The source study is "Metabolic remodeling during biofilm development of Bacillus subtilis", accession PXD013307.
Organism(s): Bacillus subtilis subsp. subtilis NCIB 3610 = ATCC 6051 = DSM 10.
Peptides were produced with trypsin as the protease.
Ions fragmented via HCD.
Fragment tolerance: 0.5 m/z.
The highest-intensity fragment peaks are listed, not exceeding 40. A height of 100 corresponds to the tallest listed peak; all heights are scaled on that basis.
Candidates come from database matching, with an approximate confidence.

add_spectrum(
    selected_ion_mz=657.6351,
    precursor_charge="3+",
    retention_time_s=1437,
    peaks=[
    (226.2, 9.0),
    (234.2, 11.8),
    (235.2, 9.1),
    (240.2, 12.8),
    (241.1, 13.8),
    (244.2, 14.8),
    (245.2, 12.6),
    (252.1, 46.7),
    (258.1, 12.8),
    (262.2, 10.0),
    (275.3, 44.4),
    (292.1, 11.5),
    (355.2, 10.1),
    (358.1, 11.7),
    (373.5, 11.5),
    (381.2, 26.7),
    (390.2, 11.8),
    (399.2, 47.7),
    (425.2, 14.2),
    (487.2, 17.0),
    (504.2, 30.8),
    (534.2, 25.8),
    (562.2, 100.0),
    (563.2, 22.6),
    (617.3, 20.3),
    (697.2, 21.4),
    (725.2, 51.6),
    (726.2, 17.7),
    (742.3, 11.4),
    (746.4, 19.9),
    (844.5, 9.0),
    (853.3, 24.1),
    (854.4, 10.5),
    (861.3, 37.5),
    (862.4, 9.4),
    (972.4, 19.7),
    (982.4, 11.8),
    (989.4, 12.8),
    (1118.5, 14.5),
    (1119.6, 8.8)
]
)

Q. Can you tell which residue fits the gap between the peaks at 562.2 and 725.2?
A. Observed 163.0, residue mass 163.1, matched to tyrosine (Y).

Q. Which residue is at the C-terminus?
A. Lysine, symbol K.

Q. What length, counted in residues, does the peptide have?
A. 15 residues.

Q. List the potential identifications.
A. HNFYYQEQDEINDKK [firm]

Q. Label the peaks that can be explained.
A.
| m/z | ion |
|---|---|
| 252.1 | b2 |
| 258.1 | y2-NH3 |
| 275.3 | y2 |
| 373.5 | y9^3+ or y6^2+ |
| 381.2 | b3-H2O |
| 390.2 | y3 |
| 399.2 | b3 |
| 487.2 | y4-NH3 |
| 504.2 | y4 |
| 534.2 | a4 |
| 562.2 | b4 |
| 563.2 | b4 isotope |
| 617.3 | y5 |
| 697.2 | a5 |
| 725.2 | b5 |
| 726.2 | b5 isotope |
| 746.4 | y6 |
| 853.3 | b6 |
| 854.4 | b6 isotope |
| 861.3 | y7 |
| 862.4 | y7 isotope |
| 972.4 | y8-NH3 |
| 982.4 | b7 |
| 989.4 | y8 |
| 1118.5 | y9 |
| 1119.6 | y9 isotope |

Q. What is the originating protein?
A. Kanosamine-6-phosphate phosphatase (ntdB, O07565), residues 152 to 166.

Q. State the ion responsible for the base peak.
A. The peak at m/z 562.2 belongs to b4, i.e. the first 4 residues (HNFY), charge 1+.

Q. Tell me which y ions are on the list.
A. y2, y3, y4, y5, y6, y7, y8 and y9.

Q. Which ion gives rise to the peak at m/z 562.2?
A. The ion b4 gives the peak at m/z 562.2; it corresponds to the first 4 residues (HNFY), charge 1+.